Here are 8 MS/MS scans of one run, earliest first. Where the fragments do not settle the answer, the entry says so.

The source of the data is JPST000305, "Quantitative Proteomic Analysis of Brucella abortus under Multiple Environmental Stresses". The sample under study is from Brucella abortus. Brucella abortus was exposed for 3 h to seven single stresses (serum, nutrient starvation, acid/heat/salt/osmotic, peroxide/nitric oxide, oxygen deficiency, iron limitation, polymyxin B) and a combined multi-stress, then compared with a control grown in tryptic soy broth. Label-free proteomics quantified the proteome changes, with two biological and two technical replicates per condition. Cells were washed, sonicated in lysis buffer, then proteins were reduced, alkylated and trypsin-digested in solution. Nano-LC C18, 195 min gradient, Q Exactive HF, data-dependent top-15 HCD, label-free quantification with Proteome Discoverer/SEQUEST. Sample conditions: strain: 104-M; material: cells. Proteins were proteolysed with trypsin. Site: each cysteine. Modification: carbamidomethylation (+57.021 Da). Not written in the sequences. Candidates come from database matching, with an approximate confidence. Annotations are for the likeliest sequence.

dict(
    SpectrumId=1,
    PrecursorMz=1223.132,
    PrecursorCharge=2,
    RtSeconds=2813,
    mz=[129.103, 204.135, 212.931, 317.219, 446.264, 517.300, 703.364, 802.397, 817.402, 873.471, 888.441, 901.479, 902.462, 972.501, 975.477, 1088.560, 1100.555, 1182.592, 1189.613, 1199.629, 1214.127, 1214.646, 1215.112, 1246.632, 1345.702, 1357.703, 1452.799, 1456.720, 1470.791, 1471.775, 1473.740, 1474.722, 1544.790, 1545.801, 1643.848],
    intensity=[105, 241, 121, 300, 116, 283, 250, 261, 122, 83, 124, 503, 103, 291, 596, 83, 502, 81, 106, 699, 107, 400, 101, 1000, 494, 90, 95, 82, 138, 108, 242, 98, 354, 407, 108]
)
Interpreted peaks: y13 1246.632; b11 1199.629; y10 975.477; b10 1100.555; y14 1345.702; y16 M+1 1545.801; y16 1544.790; y3 317.219; b9 972.501; y5 517.300; b7 802.397; y7 703.364; y15 1473.740; y2 204.135; b14 1470.791; y9 888.441; y8 817.402; y4 446.264; y17 1643.848; p-H2O++ 1214.127; y12 1189.613; y1-H2O 129.103; b13 1357.703; y11 1088.560; y15-NH3 1456.720; b11-NH3 1182.592
Best hit: KINTSEEVAQVGTISANGEAEIGK [near certain, 99%]
Modifications: none

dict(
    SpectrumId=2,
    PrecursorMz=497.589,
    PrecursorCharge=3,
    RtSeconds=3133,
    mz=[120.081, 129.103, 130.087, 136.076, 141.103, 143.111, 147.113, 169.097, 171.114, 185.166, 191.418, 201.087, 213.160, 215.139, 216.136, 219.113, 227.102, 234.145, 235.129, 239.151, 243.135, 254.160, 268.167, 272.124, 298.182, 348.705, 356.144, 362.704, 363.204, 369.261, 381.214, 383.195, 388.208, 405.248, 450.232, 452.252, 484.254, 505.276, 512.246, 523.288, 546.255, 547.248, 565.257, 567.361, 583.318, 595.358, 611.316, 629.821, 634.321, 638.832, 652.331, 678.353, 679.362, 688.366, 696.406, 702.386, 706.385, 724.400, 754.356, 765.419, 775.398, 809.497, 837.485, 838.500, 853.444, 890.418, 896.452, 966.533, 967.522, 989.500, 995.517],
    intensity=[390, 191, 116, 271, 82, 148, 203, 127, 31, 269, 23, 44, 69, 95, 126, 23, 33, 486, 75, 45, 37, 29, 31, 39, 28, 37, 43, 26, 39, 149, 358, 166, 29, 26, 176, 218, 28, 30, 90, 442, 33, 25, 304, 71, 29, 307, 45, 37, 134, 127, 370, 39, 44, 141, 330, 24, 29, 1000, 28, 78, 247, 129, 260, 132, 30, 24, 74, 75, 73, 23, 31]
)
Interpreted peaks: y5 565.257; imm. Y 136.076; y7 775.398; y4 450.232; y3 363.204; y6 678.353; b2 171.114; b6-H2O 583.318; y7++ 388.208; b5-H2O 484.254; y5-H2O 547.248; y8 890.418; y9 989.500
Best hit: GIYPAVDPLDSTSR [very likely, 90%]
Modifications: none
Looks chimeric with: LVRPEELEAAFSK/3 at m/z 496.94, with y1 147.113; b2 213.160; y2 234.145; b3 369.261; y3 381.214; y4 452.252; y5 523.288; b5 595.358; y6 652.331; b6 724.400; y7 765.419; b7 837.485; b8 966.533

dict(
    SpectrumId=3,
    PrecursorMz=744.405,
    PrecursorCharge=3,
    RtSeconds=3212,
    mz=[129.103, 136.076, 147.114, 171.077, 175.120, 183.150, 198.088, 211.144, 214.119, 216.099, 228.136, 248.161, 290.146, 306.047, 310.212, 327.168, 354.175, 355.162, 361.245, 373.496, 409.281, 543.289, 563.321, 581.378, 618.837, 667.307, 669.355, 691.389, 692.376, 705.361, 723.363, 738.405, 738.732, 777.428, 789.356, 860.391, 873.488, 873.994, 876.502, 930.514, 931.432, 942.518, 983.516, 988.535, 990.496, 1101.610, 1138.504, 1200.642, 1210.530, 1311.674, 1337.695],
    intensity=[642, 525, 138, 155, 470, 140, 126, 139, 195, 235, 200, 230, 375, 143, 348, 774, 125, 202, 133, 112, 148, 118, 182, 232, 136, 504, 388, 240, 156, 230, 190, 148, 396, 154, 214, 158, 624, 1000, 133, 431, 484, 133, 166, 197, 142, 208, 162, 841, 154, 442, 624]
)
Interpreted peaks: y17++ M+1 873.994; y12 1200.642; y1-H2O 129.103; y17++ 873.488; y13 1337.695; y18++ 930.514; p-NH3+++ 738.732; y13++ 669.355; PIV internal 310.212; y6 691.389; b2 216.099; y2 248.161; b15-H2O++ 705.361; b4-NH3 355.162; y5 563.321; b20-H2O++ 983.516; b8-H2O 777.428; PIVV internal 409.281; p-H2O+++ 738.405; y1 147.114; y3 361.245; b9-H2O 876.502; b2-H2O 198.088; b4-H2O 354.175
Best hit: QSGVNPIVVHGGGPQIQAMLTK [very likely, 90%]
Modifications: none

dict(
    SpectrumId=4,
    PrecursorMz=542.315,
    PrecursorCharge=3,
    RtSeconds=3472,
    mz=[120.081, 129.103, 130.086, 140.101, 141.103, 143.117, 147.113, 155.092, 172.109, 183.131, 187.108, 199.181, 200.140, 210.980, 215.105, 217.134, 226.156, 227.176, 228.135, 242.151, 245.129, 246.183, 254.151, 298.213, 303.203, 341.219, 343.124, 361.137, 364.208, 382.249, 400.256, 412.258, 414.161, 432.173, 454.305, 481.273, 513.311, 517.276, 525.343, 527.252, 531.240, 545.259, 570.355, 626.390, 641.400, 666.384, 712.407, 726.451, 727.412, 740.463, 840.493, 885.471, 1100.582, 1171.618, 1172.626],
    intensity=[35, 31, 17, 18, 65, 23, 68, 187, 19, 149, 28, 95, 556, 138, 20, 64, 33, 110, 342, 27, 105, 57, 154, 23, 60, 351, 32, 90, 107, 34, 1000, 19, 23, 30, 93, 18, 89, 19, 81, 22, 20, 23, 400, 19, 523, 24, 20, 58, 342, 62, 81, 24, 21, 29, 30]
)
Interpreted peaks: y4 400.256; a2 200.140; y7 641.400; y6 570.355; b3 341.219; b2 228.135; PGV internal 254.151; II internal 227.176; II-CO internal 199.181; b4 454.305; TGSD internal 361.137; b5 525.343; y1 147.113; y8 740.463; y3 303.203; y2 246.183; y1-H2O 129.103; y13 M+1 1172.626; y13 1171.618; DV-CO internal 187.108; AGI internal 242.151; b9 885.471; b7-NH3 666.384; IIA internal 298.213; y12 1100.582; DV internal 215.105; b6 626.390; y1-NH3 130.086
Best hit: NIIIATGSDVAGIPGVK [near certain, 99%]
Modifications: none

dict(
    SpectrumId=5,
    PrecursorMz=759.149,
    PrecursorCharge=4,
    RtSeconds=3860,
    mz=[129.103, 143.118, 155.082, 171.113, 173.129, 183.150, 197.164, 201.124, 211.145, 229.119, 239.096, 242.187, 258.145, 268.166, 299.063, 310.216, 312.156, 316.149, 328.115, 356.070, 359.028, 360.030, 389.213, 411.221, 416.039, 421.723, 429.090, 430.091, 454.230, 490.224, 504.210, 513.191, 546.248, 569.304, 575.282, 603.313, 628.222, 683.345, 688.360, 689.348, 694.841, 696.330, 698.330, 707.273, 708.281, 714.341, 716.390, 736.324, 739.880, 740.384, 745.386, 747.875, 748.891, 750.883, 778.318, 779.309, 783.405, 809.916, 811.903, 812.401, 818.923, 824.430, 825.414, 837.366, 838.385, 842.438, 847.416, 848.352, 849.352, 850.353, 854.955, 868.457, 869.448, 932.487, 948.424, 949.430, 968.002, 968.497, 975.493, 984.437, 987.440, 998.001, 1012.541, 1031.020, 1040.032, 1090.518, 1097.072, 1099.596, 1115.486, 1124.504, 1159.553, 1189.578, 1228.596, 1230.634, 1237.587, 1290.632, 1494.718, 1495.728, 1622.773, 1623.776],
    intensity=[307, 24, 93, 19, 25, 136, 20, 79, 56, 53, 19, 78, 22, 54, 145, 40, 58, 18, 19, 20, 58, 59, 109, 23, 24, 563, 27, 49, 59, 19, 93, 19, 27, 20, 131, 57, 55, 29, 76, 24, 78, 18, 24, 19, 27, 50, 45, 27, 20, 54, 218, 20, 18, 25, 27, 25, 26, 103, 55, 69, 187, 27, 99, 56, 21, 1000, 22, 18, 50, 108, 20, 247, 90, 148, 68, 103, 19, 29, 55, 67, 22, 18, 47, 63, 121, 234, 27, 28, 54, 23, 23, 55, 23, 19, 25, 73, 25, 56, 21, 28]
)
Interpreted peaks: y1-H2O 129.103; y10++ 575.282; y8 949.430; y6-H2O 688.360; y13 1495.728; y6-NH3 689.348
Best hit: VLQGLEIELQSQLSM[+15.9949]KASLENSLEETK [toss-up, 60%]
Looks chimeric with: DITVDMQILEEGR/2 at m/z 759.88, with b2 229.119; y4 490.224; y5 603.313; y6 716.390; y8 975.493; y9 1090.518; y11 1290.632

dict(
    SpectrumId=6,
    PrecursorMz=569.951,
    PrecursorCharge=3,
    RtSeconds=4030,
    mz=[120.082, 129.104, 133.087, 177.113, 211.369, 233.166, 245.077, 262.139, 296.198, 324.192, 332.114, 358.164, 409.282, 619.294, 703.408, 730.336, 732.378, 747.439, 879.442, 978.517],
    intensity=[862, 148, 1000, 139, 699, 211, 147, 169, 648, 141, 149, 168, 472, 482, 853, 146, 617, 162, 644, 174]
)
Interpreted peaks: imm. F 120.082; y7 879.442; y6 732.378; y5 619.294; y8 978.517; y2 262.139; IDE internal 358.164; y1-H2O 129.104; b7 730.336
Best hit: VSEDEGIVFIDEIDK [very likely, 90%]
Modifications: none

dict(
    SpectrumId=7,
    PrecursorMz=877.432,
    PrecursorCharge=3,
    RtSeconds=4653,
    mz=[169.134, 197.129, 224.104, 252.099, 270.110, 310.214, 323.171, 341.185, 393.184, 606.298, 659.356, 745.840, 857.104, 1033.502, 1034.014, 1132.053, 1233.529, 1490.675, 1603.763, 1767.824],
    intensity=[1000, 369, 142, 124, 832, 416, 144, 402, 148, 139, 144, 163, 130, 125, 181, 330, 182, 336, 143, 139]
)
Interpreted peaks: b3 270.110; PVL internal 310.214; y13 1490.675; y10 1233.529; y13++ 745.840; y3 393.184; PVLWY internal 659.356; y14 1603.763; y5 606.298; y17++ 1033.502; b3-H2O 252.099
Best hit: DGPVPVLWYLSGLTCTHQNVMDK [very likely, 90%]
Modifications: only the fixed ones

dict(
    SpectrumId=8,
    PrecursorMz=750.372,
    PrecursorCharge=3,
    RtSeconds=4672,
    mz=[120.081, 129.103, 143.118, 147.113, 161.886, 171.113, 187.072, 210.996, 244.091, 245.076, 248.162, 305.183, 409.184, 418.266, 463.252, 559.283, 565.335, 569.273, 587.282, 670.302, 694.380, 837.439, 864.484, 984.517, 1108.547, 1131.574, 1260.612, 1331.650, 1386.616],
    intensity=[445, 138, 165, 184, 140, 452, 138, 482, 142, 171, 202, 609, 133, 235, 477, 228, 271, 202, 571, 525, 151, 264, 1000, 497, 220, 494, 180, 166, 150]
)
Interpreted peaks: y8 864.484; y3 305.183; b6 587.282; PTELND internal 670.302; IG internal 171.113; imm. F 120.081; y5 565.335; y4 418.266; y10 1108.547; y2 248.162; b6-H2O 569.273; y1 147.113; DE internal 245.076; IG-CO internal 143.118; y6 694.380; GEG internal 244.091; GE internal 187.072; a2 129.103
Best hit: VGEGPFPTELNDEIGEFLGTK [very likely, 90%]
Modifications: none